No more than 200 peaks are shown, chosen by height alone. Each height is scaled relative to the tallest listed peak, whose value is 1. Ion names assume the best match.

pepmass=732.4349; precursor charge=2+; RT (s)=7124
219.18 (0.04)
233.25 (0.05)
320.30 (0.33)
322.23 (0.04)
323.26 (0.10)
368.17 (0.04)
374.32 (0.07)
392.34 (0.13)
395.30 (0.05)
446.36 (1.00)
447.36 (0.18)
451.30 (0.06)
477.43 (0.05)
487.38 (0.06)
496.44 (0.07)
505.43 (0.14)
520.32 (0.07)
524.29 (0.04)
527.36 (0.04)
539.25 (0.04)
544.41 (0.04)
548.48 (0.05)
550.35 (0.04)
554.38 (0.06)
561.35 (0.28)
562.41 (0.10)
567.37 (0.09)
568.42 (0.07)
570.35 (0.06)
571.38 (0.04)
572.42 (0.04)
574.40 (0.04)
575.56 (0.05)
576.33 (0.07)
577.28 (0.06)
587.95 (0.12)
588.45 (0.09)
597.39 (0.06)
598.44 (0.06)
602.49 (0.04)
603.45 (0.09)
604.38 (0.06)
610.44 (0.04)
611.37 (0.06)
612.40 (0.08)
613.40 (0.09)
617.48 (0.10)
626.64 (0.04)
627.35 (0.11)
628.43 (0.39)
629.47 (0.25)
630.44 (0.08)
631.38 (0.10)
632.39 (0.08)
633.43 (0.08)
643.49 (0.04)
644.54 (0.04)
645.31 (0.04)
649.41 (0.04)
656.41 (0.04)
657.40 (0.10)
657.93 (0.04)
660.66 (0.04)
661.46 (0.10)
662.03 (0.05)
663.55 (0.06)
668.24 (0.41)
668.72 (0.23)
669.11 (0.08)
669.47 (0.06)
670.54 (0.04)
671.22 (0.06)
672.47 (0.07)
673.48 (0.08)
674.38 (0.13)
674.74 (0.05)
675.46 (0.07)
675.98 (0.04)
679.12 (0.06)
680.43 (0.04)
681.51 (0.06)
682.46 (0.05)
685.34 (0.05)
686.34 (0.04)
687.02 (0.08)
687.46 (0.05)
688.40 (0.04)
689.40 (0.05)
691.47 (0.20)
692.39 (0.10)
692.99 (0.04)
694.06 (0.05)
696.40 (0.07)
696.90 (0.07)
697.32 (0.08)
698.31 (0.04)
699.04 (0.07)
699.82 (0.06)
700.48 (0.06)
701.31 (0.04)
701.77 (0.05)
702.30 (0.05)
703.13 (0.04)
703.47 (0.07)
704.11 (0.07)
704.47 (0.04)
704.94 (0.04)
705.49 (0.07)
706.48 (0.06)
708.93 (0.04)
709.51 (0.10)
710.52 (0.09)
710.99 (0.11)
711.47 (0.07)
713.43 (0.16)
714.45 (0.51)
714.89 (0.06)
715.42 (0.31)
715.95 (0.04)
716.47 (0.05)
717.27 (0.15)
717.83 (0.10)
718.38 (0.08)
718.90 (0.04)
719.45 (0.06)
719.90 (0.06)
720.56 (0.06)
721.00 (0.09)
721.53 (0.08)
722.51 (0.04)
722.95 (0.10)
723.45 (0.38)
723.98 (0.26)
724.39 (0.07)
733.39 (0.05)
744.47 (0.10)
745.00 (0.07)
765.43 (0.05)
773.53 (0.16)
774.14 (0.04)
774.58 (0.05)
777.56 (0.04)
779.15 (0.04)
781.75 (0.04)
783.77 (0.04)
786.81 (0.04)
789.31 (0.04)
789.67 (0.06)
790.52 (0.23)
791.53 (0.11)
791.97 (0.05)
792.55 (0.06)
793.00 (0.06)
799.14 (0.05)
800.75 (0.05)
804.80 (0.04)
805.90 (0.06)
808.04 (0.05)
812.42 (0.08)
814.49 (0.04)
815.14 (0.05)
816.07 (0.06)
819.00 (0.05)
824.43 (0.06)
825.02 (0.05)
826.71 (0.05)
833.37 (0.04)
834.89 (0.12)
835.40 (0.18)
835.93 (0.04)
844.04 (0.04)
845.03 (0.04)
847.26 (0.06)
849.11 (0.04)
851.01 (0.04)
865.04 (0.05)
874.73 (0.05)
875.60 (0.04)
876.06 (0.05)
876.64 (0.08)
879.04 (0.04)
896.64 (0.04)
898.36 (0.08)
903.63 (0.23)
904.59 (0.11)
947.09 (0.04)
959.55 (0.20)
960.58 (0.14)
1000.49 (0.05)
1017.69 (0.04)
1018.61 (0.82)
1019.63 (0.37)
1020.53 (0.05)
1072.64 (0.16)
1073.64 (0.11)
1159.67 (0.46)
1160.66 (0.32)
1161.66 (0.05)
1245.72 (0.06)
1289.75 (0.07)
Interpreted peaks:
446.36  y4
561.35  y5 +N(+0.98)
674.38  y6 +I
773.53  y7 +V
959.55  y8 +W
1072.64  y9 +L
392.34  b1 +(+304.21)-S
505.43  b2 +L
691.47  b3 +W
790.52  b4 +V
903.63  b5 +I
1018.61  b6 +N(+0.98)
1289.75  b9 +SAL
656.41  y6-H2O
657.40  y6-NH3
487.38  b2-H2O
673.48  b3-H2O
1159.67  b8-NH3
723.45  parent-H2O++
447.36  y4 iso1
562.41  y5 iso1
692.39  b3 iso1
791.53  b4 iso1
904.59  b5 iso1
960.58  y8 iso1
1019.63  b6 iso1
1073.64  y9 iso1
1160.66  b8-NH3 iso1
Peptide matches:
#1 (+304.21)-SLWVIN(+0.98)SALR (99%)
Formula: C60[13C]7H110N17[15N]O18
Theoretical neutral mass: 1462.8451 Da
Intensity explained: 34%
Species: Mus musculus
Precursor neutral mass: 1462.855 Da
Residues whose order the peaks leave open: S7-L9

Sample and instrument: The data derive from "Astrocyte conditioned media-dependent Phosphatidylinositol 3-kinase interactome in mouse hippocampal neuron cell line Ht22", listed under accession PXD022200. Species: Mus musculus. The sample: strain: Ht22; material: cells; extract: PI3K p85 immunoprecipitate; mixed channels: astrocyte conditioned media x3, cell-free media x3, blocking-peptide negative control. The proteins underwent trypsin digestion. Instrument = Orbitrap Fusion; fragmentation = CID. The fragment scans are low resolution (about ±0.5 m/z).